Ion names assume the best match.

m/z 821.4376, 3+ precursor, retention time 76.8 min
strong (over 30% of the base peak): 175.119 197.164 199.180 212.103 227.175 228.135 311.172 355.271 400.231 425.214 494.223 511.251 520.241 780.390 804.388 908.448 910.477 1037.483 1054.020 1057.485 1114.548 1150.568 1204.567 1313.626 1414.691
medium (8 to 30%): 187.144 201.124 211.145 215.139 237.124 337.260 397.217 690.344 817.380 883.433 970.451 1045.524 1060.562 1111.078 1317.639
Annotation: y1 = 175.119 | y8 = 883.433 | y9 = 970.451 | y10 = 1057.485 | y11 = 1204.567 | y12 = 1317.639 | y10-H2O++ = 520.241
Peptide matches:
1. GVVFVSISDKLLFSSGSYNVTSR (prob. 90%)
Mods: none; Formula: C111H176N28O35; Calculated monoisotopic mass: 2461.2853 Da; Explained intensity: 15%; Observed mass: 2461.291 Da; Order not fixed by the main ion series: G1-L11, G16-S22

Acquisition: The sample was taken from Maribacter sp. MAR_2009_72. The peptides come from proteins digested with trypsin. Fragmentation: HCD; instrument: Q Exactive HF.